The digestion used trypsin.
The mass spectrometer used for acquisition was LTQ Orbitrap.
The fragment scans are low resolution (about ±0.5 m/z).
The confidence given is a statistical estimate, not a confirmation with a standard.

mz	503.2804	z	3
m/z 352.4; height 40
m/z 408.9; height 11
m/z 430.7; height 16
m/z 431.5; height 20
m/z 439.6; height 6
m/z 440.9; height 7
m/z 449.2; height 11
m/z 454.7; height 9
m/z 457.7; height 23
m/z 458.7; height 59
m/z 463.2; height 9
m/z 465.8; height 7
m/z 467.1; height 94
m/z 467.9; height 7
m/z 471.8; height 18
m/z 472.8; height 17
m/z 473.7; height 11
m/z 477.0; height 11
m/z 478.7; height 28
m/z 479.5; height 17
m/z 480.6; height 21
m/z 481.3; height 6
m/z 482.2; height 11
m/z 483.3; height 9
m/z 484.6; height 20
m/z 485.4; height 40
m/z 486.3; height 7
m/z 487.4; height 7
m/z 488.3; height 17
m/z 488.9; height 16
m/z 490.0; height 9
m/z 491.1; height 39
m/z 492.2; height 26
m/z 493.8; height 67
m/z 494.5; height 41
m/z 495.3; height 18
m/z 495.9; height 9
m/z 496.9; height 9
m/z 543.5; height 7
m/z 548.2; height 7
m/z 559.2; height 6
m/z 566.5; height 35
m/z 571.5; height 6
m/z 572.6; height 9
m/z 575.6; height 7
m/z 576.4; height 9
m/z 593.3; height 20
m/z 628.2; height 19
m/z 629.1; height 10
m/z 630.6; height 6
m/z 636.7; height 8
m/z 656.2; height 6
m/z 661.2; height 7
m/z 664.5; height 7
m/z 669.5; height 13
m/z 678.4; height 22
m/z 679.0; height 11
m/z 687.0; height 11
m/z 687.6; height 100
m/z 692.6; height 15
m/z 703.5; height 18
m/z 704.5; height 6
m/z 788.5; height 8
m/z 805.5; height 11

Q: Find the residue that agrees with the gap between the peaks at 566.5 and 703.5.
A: The residue matching the gap of 137.0 is histidine (H), residue mass 137.1.

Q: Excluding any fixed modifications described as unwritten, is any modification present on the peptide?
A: Reportable modification: yes; a heavy SILAC label on K1 and a heavy SILAC label on K13.

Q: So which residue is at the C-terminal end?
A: Lysine (K).

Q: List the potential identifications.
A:
* K(+6)TQNDVLHAENVK(+6) (confidence 0.99)

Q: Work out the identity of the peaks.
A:
  352.4 y6^2
  408.9 y7^2
  458.7 y8^2 or y12^3
  471.8 b8^2
  566.5 y5
  576.4 b5-17
  593.3 b5
  678.4 b12^2 or y12-18^2
  687.6 y12^2
  692.6 b6
  703.5 y6
  704.5 y6 isotope
  805.5 b7

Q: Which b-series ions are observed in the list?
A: b5, b6, b7 and b8.

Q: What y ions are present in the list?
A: y5, y6, y7 and y12.